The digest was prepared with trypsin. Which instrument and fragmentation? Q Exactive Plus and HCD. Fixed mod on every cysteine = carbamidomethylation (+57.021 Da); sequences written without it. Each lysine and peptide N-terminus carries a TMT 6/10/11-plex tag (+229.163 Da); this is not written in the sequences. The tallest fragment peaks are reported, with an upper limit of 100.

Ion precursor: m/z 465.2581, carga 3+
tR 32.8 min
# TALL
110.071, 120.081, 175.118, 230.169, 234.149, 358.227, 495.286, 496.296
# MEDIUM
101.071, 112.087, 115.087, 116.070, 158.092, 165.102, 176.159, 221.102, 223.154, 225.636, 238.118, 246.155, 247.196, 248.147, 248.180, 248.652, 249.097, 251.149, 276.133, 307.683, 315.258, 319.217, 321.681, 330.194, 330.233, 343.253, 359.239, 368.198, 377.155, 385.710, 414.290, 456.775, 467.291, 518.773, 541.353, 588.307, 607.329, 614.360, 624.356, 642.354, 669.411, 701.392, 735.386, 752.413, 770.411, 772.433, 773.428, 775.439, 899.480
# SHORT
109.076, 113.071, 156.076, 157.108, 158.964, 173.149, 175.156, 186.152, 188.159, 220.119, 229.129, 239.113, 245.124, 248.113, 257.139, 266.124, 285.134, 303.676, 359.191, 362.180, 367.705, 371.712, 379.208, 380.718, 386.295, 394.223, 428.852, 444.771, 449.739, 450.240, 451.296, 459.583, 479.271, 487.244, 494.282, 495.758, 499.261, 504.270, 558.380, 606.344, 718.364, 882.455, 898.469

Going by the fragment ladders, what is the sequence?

Taking the precursor at m/z 465.2581 with its charge of 3+, we get a neutral mass of 1392.752 Da.

y ions, from the C-terminus, starting at water plus a proton (19.018):
y1 175.118: +156.100 = R
y2 246.155: +71.037 = A
y3 359.239: +113.084 = L/I
y4 496.296: +137.057 = H
y5 624.356: +128.060 = Q
y6 752.413: +128.057 = Q
y7 899.480: +147.067 = F
Delta (MH+ - last y): 494.28 = a gap that could be H + Q, after taking off the terminal +229.16

Take a proton (1.007) as the start and read the b series from the N-terminus:
b1 358.227: +357.220 = Q with the terminal +229.16
b2 495.286: +137.059 = H
b3 642.354: +147.068 = F
b4 770.411: +128.057 = Q
b5 898.469: +128.058 = Q

The peptide comes out as QHFQQHLAR, calculated mass 1392.758 Da. These steps cannot tell L from I.

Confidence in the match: 0.99
Peak annotations: 101.07 -> immonium Q; 110.07 -> immonium H; 112.09 -> immonium R-NH3; 120.08 -> immonium F; 157.11 -> y1-H2O; 158.09 -> y1-NH3; 175.12 -> y1; 223.15 -> HL-CO internal; 229.13 -> y2-NH3; 230.17 -> cleaved tag; 246.16 -> y2; 248.15 -> b2++; 248.65 -> y4++; 251.15 -> HL internal; 257.14 -> HF-CO internal; 266.12 -> QH internal; 276.13 -> FQ internal; 285.13 -> HF internal; 321.68 -> b3++; 330.23 -> a1; 358.23 -> b1; 359.24 -> y3; 368.20 -> y6-NH3++; 379.21 -> QHL internal; 385.71 -> b4++; 449.74 -> b5++; 450.24 -> y7++; 459.58 -> prec-NH3+++; 467.29 -> a2; 479.27 -> y4-NH3; 495.29 -> b2; 496.30 -> y4; 518.77 -> y8++; 607.33 -> y5-NH3; 614.36 -> a3; 624.36 -> y5; 642.35 -> b3; 735.39 -> y6-NH3; 752.41 -> y6; 770.41 -> b4; 882.46 -> y7-NH3; 898.47 -> b5; 899.48 -> y7